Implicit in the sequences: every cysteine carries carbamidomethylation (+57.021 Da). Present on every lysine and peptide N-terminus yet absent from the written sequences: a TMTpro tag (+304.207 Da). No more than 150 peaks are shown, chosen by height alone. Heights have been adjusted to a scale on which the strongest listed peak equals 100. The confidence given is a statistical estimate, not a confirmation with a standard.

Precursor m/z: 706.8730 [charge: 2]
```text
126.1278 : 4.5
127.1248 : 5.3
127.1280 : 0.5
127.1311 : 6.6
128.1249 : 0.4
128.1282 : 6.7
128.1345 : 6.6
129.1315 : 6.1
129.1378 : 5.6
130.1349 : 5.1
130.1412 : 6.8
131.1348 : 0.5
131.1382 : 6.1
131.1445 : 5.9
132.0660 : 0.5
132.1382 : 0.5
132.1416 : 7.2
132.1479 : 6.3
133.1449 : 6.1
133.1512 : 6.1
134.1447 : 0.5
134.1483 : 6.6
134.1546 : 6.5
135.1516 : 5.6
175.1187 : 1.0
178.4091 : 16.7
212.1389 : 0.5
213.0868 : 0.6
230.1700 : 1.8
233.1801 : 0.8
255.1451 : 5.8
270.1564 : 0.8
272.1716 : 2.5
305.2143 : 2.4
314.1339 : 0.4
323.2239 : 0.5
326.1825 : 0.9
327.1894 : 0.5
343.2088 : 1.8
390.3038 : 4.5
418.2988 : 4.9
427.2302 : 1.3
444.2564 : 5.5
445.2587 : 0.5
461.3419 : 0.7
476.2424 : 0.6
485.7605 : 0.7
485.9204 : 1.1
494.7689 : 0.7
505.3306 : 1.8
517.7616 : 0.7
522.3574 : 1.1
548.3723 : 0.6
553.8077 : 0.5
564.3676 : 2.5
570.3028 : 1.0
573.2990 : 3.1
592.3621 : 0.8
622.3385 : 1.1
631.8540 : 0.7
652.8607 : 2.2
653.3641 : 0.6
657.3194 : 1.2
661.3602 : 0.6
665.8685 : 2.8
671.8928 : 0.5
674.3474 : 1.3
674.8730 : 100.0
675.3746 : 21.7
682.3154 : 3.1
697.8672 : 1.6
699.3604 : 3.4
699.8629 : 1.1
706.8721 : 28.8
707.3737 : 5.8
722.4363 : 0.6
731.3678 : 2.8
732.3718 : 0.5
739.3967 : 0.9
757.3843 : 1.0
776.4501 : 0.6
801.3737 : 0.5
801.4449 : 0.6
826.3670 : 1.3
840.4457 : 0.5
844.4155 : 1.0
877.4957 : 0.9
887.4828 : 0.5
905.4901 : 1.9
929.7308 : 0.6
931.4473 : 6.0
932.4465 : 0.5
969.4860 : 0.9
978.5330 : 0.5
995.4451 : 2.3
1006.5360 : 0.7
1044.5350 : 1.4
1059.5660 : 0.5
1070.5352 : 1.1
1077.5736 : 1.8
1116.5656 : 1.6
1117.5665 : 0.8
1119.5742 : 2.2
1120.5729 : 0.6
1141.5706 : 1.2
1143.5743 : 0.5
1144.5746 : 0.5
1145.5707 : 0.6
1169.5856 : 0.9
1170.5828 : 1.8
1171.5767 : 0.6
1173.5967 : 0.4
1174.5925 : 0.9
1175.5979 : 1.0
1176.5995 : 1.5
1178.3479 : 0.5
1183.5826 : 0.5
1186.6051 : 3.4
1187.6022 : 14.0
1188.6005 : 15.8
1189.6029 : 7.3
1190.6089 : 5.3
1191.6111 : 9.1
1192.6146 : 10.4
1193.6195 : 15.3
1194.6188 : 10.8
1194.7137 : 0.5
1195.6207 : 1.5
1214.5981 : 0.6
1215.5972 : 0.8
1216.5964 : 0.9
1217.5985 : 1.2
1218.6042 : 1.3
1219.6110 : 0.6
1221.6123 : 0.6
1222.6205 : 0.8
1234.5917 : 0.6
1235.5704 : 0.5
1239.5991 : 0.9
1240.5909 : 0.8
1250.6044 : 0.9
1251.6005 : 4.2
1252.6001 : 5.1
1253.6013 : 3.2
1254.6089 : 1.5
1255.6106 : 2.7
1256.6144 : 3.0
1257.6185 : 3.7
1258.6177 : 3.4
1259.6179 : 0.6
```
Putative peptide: ISSM(+15.99)TETAPR
How sure: 0.90
Mods: oxidation on M4 | Error: +0.9 ppm | Explained intensity: 62% | Backbone bonds with an ion: 9 of 9 | Protein match: Isoform 4 of Host cell factor 1 (HCFC1, P51610-4) | Position in protein: 1501-1510 | Organism: Homo sapiens | Neutral mass: 1411.731 Da
Interpreted peaks: {"126.1278": "tag reporter", "127.1248": "tag reporter", "127.1280": "tag reporter", "127.1311": "tag reporter", "128.1249": "tag reporter", "128.1282": "tag reporter", "128.1345": "tag reporter", "129.1315": "tag reporter", "129.1378": "tag reporter", "130.1349": "tag reporter", "130.1412": "tag reporter", "131.1348": "tag reporter", "131.1382": "tag reporter", "131.1445": "tag reporter", "132.1382": "tag reporter", "132.1416": "tag reporter", "132.1479": "tag reporter", "133.1449": "tag reporter", "133.1512": "tag reporter", "134.1447": "tag reporter", "134.1483": "tag reporter", "134.1546": "tag reporter", "135.1516": "tag reporter", "175.1187": "y1", "255.1451": "y2-NH3", "272.1716": "y2", "305.2143": "whole tag", "326.1825": "y3-NH3", "327.1894": "y3-NH3 13C", "343.2088": "y3", "390.3038": "a1", "418.2988": "b1", "427.2302": "y4-NH3", "444.2564": "y4", "445.2587": "y4 13C", "505.3306": "b2", "564.3676": "a3", "573.2990": "y5", "592.3621": "b3", "657.3194": "y6-NH3", "674.3474": "y6", "674.8730": "precursor-CH4SO(2+)", "675.3746": "precursor-CH4SO(2+) 13C", "697.8672": "precursor-H2O(2+)", "706.8721": "precursor(2+)", "707.3737": "precursor(2+) 13C", "739.3967": "b4", "757.3843": "y7-CH4SO", "776.4501": "b5-CH4SO", "840.4457": "b5", "844.4155": "y8-CH4SO", "905.4901": "b6-CH4SO", "931.4473": "y9-CH4SO", "932.4465": "y9-CH4SO 13C", "969.4860": "b6", "995.4451": "y9", "1006.5360": "b7-CH4SO", "1070.5352": "b7", "1077.5736": "b8-CH4SO", "1141.5706": "b8"}

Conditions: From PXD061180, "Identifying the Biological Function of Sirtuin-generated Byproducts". The material is from Homo sapiens. Experimental condition: strain: HCT116; material: cell lysate; extract: soluble fraction after 48-58 °C heat gradient; multiplexed treatments: water control, O-acetyl-ADP-ribose, ADP-ribose, nicotinamide, NAD, AMP (1 mM each). The enzyme used for digestion was trypsin. The measurements used Orbitrap Fusion Lumos as the mass spectrometer and HCD for fragmentation.